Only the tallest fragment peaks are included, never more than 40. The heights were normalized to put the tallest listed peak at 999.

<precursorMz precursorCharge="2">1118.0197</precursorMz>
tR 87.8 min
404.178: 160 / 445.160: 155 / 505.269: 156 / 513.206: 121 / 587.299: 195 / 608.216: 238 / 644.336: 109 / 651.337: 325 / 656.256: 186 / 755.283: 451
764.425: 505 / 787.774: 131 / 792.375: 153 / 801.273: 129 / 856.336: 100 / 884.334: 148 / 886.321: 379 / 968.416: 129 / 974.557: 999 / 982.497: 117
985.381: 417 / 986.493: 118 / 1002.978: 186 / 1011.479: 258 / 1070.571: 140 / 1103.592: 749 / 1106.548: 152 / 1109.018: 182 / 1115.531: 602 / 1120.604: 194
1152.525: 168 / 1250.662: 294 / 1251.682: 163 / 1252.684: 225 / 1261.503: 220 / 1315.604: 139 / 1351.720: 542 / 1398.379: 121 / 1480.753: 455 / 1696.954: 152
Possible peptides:
#1 DVDDYFETFEPLLFEEVK (almost certain, 99%)
PTMs: none | Mass error: -2.6 ppm | Bonds covered: 9 of 17 | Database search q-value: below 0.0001 | Neutral mass: 2234.025 Da | Stretches of unproven order: D1-D4, P11-L12, F14-K18
Marked peaks:
404.178: 160 [?] / 445.160: 155 [b(4)] / 505.269: 156 [?] / 513.206: 121 [?] / 587.299: 195 [?] / 608.216: 238 [b(5)] / 644.336: 109 [?] / 651.337: 325 [y(5)] / 656.256: 186 [?] / 755.283: 451 [b(6)]
764.425: 505 [y(6)] / 787.774: 131 [?] / 792.375: 153 [?] / 801.273: 129 [?] / 856.336: 100 [a(7)] / 884.334: 148 [b(7)] / 886.321: 379 [?] / 968.416: 129 [?] / 974.557: 999 [y(8)] / 982.497: 117 [?]
985.381: 417 [b(8)] / 986.493: 118 [?] / 1002.978: 186 [?] / 1011.479: 258 [?] / 1070.571: 140 [?] / 1103.592: 749 [y(9)] / 1106.548: 152 [?] / 1109.018: 182 [precursor-18^2] / 1115.531: 602 [?] / 1120.604: 194 [?]
1152.525: 168 [?] / 1250.662: 294 [y(10)] / 1251.682: 163 [?] / 1252.684: 225 [?] / 1261.503: 220 [b(10)] / 1315.604: 139 [?] / 1351.720: 542 [y(11)] / 1398.379: 121 [?] / 1480.753: 455 [y(12)] / 1696.954: 152 [?]

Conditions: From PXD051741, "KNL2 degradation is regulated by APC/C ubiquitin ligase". The origin of the sample is Arabidopsis thaliana. Sample conditions: extract: IgG bead affinity purification, in-gel tryptic digest. Proteolytic enzyme: trypsin. Instrument of acquisition: maXis.